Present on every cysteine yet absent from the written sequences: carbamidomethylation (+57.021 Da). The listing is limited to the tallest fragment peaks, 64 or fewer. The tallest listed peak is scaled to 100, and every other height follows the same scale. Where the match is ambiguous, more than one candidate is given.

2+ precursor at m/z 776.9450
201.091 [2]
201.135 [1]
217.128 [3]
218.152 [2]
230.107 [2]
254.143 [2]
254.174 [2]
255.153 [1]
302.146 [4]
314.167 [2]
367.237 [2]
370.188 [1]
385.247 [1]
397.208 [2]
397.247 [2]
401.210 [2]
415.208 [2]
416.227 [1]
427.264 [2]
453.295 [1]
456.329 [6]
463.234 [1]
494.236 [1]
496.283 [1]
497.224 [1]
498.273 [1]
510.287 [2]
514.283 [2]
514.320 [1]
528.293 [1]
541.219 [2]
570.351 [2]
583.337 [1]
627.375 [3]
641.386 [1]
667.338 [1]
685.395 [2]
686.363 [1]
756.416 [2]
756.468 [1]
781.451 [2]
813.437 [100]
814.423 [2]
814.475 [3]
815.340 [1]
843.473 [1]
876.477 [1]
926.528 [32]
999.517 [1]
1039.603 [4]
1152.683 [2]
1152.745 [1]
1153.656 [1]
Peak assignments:
456.33,y4
570.35,y5
685.40,y6
756.42,y7
813.44,y8
926.53,y9
1039.60,y10
1152.68,y11
641.39,y12²⁺
401.21,b4
514.28,b5
627.38,b6
370.19,y7-NH3²⁺
254.14,b3-H2O
496.28,b5-H2O
314.17,int(AEL)
Proposed peptide: VTAELLLGADNPVIK (99%)
PTMs: none; Chemical formula: C70H121N17O22; Mass error: -7.6 ppm; Precursor neutral mass: 1551.875 Da

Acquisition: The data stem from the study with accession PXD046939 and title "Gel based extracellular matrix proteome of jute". The sample is from Corchorus olitorius. Experimental condition: strain: O-4; material: seedling. Proteins were proteolysed with trypsin. Mass spectrometer used: TripleTOF 6600.